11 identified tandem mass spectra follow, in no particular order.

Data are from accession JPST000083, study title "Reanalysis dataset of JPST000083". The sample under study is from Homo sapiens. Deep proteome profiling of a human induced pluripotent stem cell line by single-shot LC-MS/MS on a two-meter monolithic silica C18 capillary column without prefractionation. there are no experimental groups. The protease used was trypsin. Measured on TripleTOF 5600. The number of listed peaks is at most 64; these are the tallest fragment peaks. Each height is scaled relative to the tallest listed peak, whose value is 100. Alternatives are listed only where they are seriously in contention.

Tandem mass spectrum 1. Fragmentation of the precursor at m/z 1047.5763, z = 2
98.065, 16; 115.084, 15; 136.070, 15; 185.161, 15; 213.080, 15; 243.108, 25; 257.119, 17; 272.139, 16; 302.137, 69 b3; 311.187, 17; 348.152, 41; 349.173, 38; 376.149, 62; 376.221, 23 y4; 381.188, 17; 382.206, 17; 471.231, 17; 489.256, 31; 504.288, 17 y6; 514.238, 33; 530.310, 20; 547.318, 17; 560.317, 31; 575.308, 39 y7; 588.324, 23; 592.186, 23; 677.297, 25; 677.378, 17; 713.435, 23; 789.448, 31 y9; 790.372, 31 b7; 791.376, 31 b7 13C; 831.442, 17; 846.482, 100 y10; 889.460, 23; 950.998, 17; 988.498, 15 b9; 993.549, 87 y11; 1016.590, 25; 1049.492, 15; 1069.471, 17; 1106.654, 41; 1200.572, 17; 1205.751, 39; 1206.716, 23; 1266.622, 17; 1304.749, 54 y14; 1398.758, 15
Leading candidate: (ac)-TASPDYLVVLFGITAGATGAK
Match probability: 90%
Monoisotopic mass: 2093.1045 Da; Species: Homo sapiens; Neutral mass: 2093.138 Da; Residues whose order the peaks leave open: T1-S3, P4-L7, I13-T14, G16-A17, T18-K21

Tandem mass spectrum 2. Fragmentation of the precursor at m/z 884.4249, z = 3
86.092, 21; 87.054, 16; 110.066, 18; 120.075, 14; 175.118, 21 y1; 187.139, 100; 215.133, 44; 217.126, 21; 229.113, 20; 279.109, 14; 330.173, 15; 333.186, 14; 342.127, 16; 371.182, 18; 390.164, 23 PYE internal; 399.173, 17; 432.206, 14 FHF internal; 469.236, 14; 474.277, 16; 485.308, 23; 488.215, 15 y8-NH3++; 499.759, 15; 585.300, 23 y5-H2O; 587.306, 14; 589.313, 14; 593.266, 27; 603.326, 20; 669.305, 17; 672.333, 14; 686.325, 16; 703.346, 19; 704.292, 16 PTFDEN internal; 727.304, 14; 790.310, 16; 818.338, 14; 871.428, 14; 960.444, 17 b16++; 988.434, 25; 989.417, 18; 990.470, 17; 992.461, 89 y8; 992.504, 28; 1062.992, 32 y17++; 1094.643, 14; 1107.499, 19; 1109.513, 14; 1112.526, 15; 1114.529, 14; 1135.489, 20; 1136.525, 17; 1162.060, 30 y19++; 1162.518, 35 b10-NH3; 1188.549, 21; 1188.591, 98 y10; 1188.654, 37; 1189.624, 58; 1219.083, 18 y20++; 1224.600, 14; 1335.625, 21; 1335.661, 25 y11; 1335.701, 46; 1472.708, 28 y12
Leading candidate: TLNPTFDENFHFPVPYEELADR
Match probability: 90%
Monoisotopic mass: 2650.2340 Da; Species: Homo sapiens; Neutral mass: 2650.253 Da; Residues whose order the peaks leave open: T1-L2, P4-T5, F6-F10, P13-V14, P15-Y16, E17-D21

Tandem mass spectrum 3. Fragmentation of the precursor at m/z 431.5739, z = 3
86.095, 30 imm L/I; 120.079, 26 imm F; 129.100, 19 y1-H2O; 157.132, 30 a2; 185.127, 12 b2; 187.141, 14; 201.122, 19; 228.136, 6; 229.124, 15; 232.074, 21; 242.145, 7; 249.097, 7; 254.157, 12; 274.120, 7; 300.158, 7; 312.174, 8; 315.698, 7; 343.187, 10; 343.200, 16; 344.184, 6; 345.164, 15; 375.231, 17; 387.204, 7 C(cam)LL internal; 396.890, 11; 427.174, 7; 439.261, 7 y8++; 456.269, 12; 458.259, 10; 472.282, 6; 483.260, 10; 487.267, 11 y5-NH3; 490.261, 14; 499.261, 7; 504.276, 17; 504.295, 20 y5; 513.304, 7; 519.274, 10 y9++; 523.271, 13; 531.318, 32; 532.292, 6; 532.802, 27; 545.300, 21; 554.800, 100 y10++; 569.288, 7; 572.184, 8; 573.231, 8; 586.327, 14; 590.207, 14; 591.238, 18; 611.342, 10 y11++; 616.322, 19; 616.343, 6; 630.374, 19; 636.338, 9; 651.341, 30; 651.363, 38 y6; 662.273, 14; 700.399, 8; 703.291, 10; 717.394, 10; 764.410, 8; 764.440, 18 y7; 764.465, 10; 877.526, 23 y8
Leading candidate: AIAC(cam)LLFGGSRK
Match probability: 99%
Monoisotopic mass: 1291.7071 Da; Species: Homo sapiens; Neutral mass: 1291.700 Da; Residues whose order the peaks leave open: G8-K12

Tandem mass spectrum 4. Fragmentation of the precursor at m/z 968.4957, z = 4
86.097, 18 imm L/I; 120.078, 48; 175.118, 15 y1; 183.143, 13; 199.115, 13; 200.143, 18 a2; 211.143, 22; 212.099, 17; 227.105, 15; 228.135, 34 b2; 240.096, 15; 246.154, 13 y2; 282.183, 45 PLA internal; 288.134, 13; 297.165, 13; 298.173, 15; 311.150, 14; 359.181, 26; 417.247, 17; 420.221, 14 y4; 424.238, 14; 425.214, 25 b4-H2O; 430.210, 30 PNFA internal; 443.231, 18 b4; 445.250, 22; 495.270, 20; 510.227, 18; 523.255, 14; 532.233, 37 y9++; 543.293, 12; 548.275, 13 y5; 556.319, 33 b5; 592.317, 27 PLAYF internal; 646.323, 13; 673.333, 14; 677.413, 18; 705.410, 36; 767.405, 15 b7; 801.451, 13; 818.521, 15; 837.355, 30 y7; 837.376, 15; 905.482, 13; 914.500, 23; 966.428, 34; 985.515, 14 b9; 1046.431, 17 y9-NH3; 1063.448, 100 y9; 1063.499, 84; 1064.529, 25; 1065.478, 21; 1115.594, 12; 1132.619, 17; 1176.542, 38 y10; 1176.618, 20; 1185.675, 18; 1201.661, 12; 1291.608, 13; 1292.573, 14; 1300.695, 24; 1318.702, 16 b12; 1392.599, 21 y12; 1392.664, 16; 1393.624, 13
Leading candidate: NLSQLPNFAFSVPLAYFLLSQQTDLPEC(cam)EQSSAR
Match probability: 90%
Monoisotopic mass: 3869.8934 Da; Species: Homo sapiens; Neutral mass: 3869.954 Da; Residues whose order the peaks leave open: N1-L2, S3-Q4, P6-N7, F8-A9, F10-V12, P13-Q22, T23-D24, P26-E27, C28-E29

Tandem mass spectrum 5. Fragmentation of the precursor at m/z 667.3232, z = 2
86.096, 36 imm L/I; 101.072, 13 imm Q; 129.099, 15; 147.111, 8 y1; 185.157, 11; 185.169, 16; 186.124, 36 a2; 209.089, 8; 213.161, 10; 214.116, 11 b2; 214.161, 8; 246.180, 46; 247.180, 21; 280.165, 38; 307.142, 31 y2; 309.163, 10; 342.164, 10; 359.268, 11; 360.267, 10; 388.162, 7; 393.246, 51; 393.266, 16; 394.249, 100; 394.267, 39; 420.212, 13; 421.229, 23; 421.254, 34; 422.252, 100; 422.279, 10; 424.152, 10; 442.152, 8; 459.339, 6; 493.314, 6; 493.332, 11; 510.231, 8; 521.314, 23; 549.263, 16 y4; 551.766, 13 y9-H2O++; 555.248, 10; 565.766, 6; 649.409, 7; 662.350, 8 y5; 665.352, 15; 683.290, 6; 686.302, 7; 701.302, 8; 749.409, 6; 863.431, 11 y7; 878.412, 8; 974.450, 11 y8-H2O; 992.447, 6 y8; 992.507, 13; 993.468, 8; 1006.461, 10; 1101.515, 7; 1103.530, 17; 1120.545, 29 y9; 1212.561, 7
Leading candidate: NVQENSLEIC(cam)K
Match probability: 99%
Monoisotopic mass: 1332.6344 Da; Species: Homo sapiens; Neutral mass: 1332.632 Da; Residues whose order the peaks leave open: N1-V2, N5-S6, E8-I9

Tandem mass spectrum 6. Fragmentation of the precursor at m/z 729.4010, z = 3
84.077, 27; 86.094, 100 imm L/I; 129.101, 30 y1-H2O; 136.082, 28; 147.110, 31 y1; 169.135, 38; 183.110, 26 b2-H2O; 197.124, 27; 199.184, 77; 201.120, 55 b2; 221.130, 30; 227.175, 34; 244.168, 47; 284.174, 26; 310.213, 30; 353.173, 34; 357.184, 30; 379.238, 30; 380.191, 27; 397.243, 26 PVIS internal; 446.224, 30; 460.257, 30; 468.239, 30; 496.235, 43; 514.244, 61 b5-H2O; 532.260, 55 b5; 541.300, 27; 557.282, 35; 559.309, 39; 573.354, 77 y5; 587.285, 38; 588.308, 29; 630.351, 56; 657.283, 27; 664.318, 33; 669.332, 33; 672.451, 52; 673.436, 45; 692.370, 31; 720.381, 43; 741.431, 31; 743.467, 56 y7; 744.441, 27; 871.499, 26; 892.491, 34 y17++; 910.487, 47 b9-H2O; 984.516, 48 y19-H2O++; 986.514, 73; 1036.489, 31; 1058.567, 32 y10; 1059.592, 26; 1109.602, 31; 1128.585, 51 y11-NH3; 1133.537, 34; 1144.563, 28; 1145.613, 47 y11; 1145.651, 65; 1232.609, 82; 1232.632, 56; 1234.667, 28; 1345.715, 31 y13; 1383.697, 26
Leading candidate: LSTTEPVISISSNNAVIELAK
Match probability: 90%
Monoisotopic mass: 2185.1842 Da; Species: Homo sapiens; Neutral mass: 2185.181 Da; Residues whose order the peaks leave open: L1-S2, P6-I8, S9-I10, S12-N14, A15-V16, I17-A20

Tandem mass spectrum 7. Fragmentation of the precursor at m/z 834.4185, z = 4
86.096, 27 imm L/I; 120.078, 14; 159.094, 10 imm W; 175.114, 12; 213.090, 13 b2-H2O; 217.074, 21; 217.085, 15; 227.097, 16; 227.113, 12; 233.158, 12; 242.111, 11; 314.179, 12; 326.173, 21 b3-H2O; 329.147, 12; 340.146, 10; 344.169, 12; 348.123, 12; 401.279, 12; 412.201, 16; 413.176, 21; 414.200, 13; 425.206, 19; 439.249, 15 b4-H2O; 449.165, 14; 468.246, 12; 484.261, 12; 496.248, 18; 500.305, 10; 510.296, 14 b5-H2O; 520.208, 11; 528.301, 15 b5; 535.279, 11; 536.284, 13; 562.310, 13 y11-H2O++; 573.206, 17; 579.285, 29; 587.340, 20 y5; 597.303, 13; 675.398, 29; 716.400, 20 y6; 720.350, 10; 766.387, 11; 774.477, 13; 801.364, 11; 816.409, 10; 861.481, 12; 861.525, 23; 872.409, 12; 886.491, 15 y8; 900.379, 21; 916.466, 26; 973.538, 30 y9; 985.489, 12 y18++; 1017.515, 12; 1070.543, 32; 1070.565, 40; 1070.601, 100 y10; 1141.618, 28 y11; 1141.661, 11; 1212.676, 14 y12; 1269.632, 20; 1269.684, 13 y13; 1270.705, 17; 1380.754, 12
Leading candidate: ETLLAQPAAGQATIPEWC(cam)QGAAPSGLEGELLR
Match probability: 90%
Monoisotopic mass: 3333.6663 Da; Species: Homo sapiens; Neutral mass: 3333.645 Da; Residues whose order the peaks leave open: E1-A5, Q6-I14, P15-Q19, G25-L26, G28-R32

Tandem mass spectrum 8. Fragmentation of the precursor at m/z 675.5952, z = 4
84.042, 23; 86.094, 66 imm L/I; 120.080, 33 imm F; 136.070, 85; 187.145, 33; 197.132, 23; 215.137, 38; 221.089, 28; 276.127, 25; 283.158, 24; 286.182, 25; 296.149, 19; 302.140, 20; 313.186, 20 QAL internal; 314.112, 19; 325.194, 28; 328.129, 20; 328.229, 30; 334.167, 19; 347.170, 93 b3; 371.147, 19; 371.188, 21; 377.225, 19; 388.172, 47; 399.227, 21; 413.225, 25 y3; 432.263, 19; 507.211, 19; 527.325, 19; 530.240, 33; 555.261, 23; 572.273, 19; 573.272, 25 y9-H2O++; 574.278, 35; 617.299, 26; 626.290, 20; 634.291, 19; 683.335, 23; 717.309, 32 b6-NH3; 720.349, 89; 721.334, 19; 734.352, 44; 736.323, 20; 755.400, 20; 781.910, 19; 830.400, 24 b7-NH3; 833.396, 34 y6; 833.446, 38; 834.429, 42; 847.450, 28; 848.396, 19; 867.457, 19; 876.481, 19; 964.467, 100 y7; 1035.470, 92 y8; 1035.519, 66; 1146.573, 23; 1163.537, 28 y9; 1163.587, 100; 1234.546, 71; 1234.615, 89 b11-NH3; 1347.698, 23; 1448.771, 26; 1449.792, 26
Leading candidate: FQALC(cam)NLYGAITIAQAMIFC(cam)HTR
Match probability: 90%
Monoisotopic mass: 2698.3182 Da; Neutral mass: 2698.352 Da; Residues whose order the peaks leave open: F1-A3, L4-A14, I18-C20, H21-R23

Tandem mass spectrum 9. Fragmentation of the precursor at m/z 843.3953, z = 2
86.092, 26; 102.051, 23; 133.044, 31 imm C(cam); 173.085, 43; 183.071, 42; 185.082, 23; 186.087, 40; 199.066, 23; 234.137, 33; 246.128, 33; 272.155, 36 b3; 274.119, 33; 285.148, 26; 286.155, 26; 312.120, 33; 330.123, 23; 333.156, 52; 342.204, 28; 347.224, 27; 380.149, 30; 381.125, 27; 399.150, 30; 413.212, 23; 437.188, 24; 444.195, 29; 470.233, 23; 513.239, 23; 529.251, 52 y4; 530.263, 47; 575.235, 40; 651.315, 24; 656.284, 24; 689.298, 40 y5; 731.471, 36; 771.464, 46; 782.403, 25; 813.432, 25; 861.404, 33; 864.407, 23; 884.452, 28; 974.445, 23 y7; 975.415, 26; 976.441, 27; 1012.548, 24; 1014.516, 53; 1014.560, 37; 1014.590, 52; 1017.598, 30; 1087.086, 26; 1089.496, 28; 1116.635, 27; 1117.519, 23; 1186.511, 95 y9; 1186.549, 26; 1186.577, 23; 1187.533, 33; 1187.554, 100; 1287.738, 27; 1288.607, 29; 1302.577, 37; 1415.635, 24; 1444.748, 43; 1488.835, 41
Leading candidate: SALLDPDWVC(cam)PPC(cam)R
Match probability: 90%
Monoisotopic mass: 1684.7701 Da; Species: Homo sapiens; Neutral mass: 1684.776 Da; Residues whose order the peaks leave open: S1-L3, L4-D5, P6-D7, W8-V9, P11-R14

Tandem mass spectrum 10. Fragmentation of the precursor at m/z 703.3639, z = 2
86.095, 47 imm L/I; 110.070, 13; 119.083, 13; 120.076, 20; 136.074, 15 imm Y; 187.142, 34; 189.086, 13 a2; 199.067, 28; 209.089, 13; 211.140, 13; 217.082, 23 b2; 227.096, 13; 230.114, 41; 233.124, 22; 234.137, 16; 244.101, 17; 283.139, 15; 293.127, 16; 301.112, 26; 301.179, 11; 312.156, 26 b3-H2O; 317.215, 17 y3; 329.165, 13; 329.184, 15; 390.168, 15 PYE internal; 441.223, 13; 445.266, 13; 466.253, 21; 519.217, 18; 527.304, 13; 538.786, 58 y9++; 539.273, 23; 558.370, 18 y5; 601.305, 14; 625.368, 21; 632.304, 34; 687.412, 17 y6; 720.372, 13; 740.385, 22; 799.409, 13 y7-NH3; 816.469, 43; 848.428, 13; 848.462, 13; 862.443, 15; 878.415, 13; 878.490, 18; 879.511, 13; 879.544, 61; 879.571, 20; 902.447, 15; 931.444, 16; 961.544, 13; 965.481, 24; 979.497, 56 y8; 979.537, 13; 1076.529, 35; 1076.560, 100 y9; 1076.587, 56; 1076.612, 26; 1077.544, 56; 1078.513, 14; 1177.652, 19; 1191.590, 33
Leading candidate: DTLPYEELQGLK
Match probability: 99%
Monoisotopic mass: 1404.7137 Da; Species: Homo sapiens; Neutral mass: 1404.713 Da; Residues whose order the peaks leave open: D1-T2, Y5-E6, L8-Q9, G10-K12

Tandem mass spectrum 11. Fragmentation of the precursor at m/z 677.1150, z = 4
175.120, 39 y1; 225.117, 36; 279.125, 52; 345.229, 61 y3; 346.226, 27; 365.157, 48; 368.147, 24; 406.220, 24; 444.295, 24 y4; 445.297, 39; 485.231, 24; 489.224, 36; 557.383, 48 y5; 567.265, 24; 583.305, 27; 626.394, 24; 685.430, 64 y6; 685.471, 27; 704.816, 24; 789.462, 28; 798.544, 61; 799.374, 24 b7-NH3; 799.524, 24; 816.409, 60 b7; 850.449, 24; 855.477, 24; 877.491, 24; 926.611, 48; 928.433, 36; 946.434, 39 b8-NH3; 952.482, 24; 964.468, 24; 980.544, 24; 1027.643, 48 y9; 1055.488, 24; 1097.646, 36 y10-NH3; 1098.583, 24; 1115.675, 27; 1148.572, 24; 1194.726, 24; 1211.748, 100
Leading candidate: DQLC(cam)SLVFMALTDPSTQLQLVGIR
Match probability: 90%
Monoisotopic mass: 2704.3928 Da; Species: Homo sapiens; Neutral mass: 2704.431 Da; Residues whose order the peaks leave open: D1-V7, F8-S15, T16-L18, G22-I23